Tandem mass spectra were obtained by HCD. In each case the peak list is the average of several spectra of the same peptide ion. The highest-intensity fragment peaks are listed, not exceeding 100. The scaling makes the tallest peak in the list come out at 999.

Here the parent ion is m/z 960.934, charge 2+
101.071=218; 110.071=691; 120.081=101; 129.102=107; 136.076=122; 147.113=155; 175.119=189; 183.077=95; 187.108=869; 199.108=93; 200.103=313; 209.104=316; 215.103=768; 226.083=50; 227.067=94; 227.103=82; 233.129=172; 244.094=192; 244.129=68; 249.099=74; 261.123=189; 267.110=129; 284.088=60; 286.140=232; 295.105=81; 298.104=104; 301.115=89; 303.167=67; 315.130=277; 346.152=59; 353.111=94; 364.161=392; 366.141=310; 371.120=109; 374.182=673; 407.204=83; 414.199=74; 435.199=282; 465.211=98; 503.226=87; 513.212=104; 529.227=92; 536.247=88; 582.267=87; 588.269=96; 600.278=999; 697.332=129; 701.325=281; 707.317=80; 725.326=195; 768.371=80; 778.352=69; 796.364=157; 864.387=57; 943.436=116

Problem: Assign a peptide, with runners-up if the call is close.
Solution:
1. DVAQDGSSSLPYTPEHAF - 99%

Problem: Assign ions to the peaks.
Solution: 101.071: Q immonium, 110.071: H immonium, 120.081: F immonium, 136.076: Y immonium, 187.108: a2, 199.108: internal TP, 200.103: internal AQ, 209.104: internal HA, 215.103: b2, 227.103: internal PE, 233.129: internal PY-CO, 244.094: internal QD, 249.099: internal EH-H2O, 261.123: internal PY, 267.110: internal EH, 286.140: b3, 301.115: internal QDG, 315.130: internal AQD, 346.152: internal PEH-H2O, 364.161: internal PEH, 374.182: y3, 414.199: b4, 435.199: internal PEHA, 465.211: internal TPEH, 503.226: y4, 529.227: b5, 582.267: y5-H2O, 588.269: internal PYTPE, 600.278: y5, 701.325: y6, 725.326: internal PYTPEH, 864.387: y7

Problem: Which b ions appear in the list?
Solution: b2, b3, b4 and b5.

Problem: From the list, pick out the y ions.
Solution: y3, y4, y5, y6 and y7.

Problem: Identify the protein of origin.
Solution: Catecholate siderophore receptor Fiu (fiu, P75780), residues 646 to 663.

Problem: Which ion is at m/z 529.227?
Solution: m/z: 529.227 | Ion: b5 | Description: the first 5 residues (DVAQD), charge 1+